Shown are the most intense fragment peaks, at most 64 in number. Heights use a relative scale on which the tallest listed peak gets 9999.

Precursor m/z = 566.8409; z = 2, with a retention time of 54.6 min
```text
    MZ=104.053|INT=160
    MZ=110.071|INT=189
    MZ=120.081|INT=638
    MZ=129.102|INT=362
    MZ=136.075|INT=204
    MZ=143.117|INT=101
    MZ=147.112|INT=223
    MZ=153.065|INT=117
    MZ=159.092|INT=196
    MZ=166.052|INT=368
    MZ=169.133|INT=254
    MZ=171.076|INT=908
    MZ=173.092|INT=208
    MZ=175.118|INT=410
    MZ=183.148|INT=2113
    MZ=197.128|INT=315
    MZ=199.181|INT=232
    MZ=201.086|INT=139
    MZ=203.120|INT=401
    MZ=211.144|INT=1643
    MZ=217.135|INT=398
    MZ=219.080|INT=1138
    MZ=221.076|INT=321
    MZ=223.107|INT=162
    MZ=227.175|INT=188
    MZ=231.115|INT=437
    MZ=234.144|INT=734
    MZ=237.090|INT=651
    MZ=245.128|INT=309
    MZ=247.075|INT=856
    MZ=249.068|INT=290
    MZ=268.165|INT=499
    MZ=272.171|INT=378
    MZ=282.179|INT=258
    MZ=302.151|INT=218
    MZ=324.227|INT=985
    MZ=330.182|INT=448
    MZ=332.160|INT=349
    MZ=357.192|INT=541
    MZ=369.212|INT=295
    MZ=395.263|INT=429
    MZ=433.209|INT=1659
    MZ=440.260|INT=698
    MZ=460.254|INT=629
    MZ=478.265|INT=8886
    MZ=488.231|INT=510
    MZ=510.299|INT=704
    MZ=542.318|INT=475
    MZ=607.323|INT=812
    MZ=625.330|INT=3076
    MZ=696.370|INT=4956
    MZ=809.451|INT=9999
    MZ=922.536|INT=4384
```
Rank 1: LPLLAFPFSK 0.99
Chemical formula: C58H89N11O12
Error: -1.7 ppm
Intensity explained: 75%
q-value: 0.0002
From protein: thiamine diphosphokinase (PPAR00522_LOCUS13791, A0A7S0YIY0)
Neutral mass: 1131.667 Da
Peak labels:
```text
    MZ=104.053|INT=160 ?
    MZ=110.071|INT=189 ?
    MZ=120.081|INT=638 imm. F
    MZ=129.102|INT=362 y1-H2O
    MZ=136.075|INT=204 ?
    MZ=143.117|INT=101 ?
    MZ=147.112|INT=223 y1
    MZ=153.065|INT=117 ?
    MZ=159.092|INT=196 ?
    MZ=166.052|INT=368 ?
    MZ=169.133|INT=254 ?
    MZ=171.076|INT=908 ?
    MZ=173.092|INT=208 ?
    MZ=175.118|INT=410 ?
    MZ=183.148|INT=2113 a2
    MZ=197.128|INT=315 ?
    MZ=199.181|INT=232 LL-CO internal
    MZ=201.086|INT=139 ?
    MZ=203.120|INT=401 ?
    MZ=211.144|INT=1643 b2
    MZ=217.135|INT=398 FP-CO internal
    MZ=219.080|INT=1138 ?
    MZ=221.076|INT=321 ?
    MZ=223.107|INT=162 ?
    MZ=227.175|INT=188 LL internal
    MZ=231.115|INT=437 ?
    MZ=234.144|INT=734 y2
    MZ=237.090|INT=651 ?
    MZ=245.128|INT=309 FP internal
    MZ=247.075|INT=856 ?
    MZ=249.068|INT=290 ?
    MZ=268.165|INT=499 ?
    MZ=272.171|INT=378 ?
    MZ=282.179|INT=258 ?
    MZ=302.151|INT=218 ?
    MZ=324.227|INT=985 b3
    MZ=330.182|INT=448 ?
    MZ=332.160|INT=349 PFS internal
    MZ=357.192|INT=541 ?
    MZ=369.212|INT=295 ?
    MZ=395.263|INT=429 PLLA internal
    MZ=433.209|INT=1659 ?
    MZ=440.260|INT=698 ?
    MZ=460.254|INT=629 y4-H2O
    MZ=478.265|INT=8886 y4
    MZ=488.231|INT=510 ?
    MZ=510.299|INT=704 y9 2+
    MZ=542.318|INT=475 ?
    MZ=607.323|INT=812 y5-H2O
    MZ=625.330|INT=3076 y5
    MZ=696.370|INT=4956 y6
    MZ=809.451|INT=9999 y7
    MZ=922.536|INT=4384 y8
```

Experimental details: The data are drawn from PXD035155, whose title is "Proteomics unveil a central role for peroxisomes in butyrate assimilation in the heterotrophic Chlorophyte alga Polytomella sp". The specimen is from Polytomella sp. SAG 198.80. Sample conditions: strain: SAG 198.80; material: cells; medium: HBP medium with butyrate (1 gC/L); time: exponential growth phase. Peptides were produced with trypsin as the protease. Instrument for these spectra: Q Exactive HF.